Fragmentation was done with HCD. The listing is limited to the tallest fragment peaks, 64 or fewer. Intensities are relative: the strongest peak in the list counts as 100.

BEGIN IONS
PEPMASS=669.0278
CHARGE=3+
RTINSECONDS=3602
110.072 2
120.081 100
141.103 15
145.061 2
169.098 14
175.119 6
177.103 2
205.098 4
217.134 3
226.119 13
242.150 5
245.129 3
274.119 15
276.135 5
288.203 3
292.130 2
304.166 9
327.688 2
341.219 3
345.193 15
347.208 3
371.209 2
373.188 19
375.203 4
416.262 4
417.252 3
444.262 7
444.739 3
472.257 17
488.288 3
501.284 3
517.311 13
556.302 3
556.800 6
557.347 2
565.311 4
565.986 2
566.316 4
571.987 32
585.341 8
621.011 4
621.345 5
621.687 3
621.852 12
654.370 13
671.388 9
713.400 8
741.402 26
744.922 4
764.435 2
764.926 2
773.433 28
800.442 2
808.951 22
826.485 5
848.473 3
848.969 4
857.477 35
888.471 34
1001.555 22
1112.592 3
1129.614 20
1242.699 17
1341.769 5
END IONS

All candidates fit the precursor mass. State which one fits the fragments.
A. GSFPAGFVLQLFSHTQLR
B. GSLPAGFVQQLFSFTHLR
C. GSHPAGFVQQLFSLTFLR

Answer: A
Matched ions (b and y): 24 for A, 3 for B and 3 for C.

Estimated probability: 99%
Annotated peaks: 110.072 (immonium H) | 120.081 (immonium F) | 141.103 (int(PA-CO)) | 145.061 (b2) | 169.098 (int(PA)) | 175.119 (y1) | 177.103 (int(GF-CO)) | 205.098 (int(GF)) | 217.134 (int(FP-CO)) | 226.119 (int(PAG)) | 242.150 (int(LQ)) | 245.129 (int(FP)) | 274.119 (b3-H2O) | 276.135 (int(AGF)) | 288.203 (y2) | 292.130 (b3) | 304.166 (int(GFV)) | 327.688 (y5^2) | 341.219 (int(VLQ)) | 371.209 (y6^2) | 373.188 (int(FPAG)) | 375.203 (int(AGFV)) | 416.262 (y3) | 417.252 (int(GFVL)) | 444.739 (y7^2) | 472.257 (int(PAGFV)) | 488.288 (int(FVLQ)) | 501.284 (y8^2) | 517.311 (y4) | 556.302 (y9-H2O^2) | 556.800 (y9-NH3^2) | 565.311 (y9^2) | 571.987 (y15^3) | 585.341 (int(PAGFVL)) | 621.011 (y16^3) | 621.345 (y16^3 13C) | 621.852 (y10^2) | 654.370 (y5) | 671.388 (y11^2) | 741.402 (y6) | 744.922 (y12^2) | 764.926 (y13-NH3^2) | 773.433 (y13^2) | 800.442 (y14-NH3^2) | 808.951 (y14^2) | 848.473 (y15-H2O^2) | 848.969 (y15-NH3^2) | 857.477 (y15^2) | 888.471 (y7) | 1001.555 (y8) | 1112.592 (y9-NH3) | 1129.614 (y9) | 1242.699 (y10) | 1341.769 (y11)